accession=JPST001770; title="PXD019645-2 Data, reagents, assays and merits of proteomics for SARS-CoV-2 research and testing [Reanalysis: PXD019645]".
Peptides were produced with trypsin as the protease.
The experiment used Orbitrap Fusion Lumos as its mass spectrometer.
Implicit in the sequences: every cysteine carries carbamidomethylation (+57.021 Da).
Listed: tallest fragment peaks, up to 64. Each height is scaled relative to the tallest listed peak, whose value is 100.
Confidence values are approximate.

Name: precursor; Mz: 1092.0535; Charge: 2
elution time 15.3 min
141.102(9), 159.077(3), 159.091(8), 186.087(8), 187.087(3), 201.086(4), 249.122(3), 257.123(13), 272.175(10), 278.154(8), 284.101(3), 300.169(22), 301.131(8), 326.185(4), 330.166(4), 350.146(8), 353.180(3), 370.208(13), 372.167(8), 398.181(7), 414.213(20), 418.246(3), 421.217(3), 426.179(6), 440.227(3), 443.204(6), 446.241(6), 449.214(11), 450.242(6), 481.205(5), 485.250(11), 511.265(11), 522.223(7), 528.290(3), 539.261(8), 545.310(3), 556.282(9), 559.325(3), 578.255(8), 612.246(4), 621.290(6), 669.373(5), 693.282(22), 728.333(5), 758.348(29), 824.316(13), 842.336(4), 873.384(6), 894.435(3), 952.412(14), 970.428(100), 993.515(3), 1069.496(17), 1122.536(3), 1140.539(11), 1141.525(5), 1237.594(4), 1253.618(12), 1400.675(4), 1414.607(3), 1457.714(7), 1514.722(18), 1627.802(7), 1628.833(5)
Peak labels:
y2 +MK	278.154
y4 +ED	522.223
y5 +V	621.290
y6 +H	758.348
y7 +D	873.384
y8 +P	970.428
y9 +V	1069.496
y10 +A	1140.539
y11 +L	1253.618
y12 +F	1400.675
y13 +G	1457.714
y14 +G	1514.722
y15 +L	1627.802
b2 +LW	300.169
b3 +N	414.213
b4 +A	485.250
b5 +A	556.282
b6 +L	669.373
y8-H2O	952.412
y10-H2O	1122.536
b5-NH3	539.261
a2	272.175
a5	528.290
int. NA	186.087
int. NAA	257.123
int. WN	301.131
int. PDH	350.146
int. NAAL	370.208
int. WNA	372.167
int. WNAA	443.204
int. VPDH	449.214
int. DHVE	481.205
int. PDHVE	578.255
int. PDHVED	693.282
immonium W	159.091
Top candidate: LWNAALGGFLAVPDHVEDMK
Match confidence: very strong, 99%
Runners-up: none
PTMs: none
Precursor mass error: +2.0 ppm
Intensity explained: 77%
Bonds covered: 16 of 19
Precursor neutral mass: 2182.092 Da
Stretches of unproven order: L1-W2, E17-D18, M19-K20